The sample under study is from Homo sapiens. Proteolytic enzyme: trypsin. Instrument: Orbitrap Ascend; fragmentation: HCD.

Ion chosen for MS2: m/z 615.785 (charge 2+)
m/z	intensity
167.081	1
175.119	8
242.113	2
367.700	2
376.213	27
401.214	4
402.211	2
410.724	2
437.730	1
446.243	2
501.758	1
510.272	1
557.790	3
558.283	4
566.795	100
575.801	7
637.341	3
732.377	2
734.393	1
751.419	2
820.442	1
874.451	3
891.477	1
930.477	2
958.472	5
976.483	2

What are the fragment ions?
175.119 [y1 +R], 401.214 [y3 +PE], 751.419 [y6 +PPR], 376.213 [y6++], 242.113 [b2 +[Acetyl]-AQ], 637.341 [y5-NH3], 734.393 [y6-NH3], 367.700 [y6-NH3++], 820.442 [y7-H3PO4], 410.724 [y7-H3PO4++], 891.477 [y8-H3PO4], 446.243 [y8-H3PO4++], 510.272 [y9-H3PO4++], 732.377 [b7-H3PO4], 958.472 [b9-H3PO4], 566.795 [prec-H3PO4++]

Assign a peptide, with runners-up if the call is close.
1. [Acetyl]-AQAS[Phospho]PPRPER (confidence 99%)

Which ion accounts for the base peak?
The ion at m/z 566.795 is prec-H3PO4++, corresponding to the whole peptide after loss of phosphoric acid.

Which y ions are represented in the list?
y1, y3 and y6.

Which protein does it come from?
PHD finger protein 11 (PHF11, Q9UIL8), residues 2 to 11.

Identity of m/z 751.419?
It is y6 at m/z 751.419: the last 6 residues (PPRPER), charge 1+.